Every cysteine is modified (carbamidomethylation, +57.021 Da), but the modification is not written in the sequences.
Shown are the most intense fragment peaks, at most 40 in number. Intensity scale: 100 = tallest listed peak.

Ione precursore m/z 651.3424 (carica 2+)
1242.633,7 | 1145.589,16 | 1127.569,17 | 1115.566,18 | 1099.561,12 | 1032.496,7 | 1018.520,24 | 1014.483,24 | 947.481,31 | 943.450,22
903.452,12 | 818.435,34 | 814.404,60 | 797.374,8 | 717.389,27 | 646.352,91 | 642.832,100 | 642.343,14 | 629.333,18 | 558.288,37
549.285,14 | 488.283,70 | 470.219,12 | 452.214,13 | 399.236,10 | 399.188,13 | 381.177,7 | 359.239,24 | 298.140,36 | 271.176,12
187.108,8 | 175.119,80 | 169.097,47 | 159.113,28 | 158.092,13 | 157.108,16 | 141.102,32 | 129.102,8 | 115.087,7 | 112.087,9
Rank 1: RLETQADEALR
How sure: 99%
Mass error: -2.5 ppm; Bond coverage: 7 of 10; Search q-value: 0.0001; Protein match: Phosphate transport regulator (MXAN_2281, Q1DA21); Location: 150-160; Measured neutral mass: 1300.670 Da; Order not shown by the fragments: T4-D7
Assignments: {"112.087": "imm(R-NH3)", "157.108": "y1-H2O", "158.092": "y1-NH3", "175.119": "y1", "271.176": "y2-NH3", "359.239": "y3", "399.188": "b7-NH3 2+", "399.236": "b3", "488.283": "y4", "642.343": "precursor-H2O 2+", "642.832": "precursor-NH3 2+", "797.374": "b7-NH3", "814.404": "b7", "903.452": "y8", "943.450": "b8", "1014.483": "b9", "1032.496": "y9", "1127.569": "b10", "1145.589": "y10"}

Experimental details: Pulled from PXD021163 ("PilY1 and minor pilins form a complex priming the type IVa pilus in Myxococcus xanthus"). Sample species: Myxococcus xanthus DK 1622. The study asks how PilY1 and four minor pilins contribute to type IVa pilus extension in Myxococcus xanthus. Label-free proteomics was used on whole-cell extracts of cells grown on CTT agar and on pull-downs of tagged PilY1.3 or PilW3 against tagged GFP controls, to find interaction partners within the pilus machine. Recorded for this sample: strain: DK1622 derivative. Digested with trypsin. Source instrument: Q Exactive.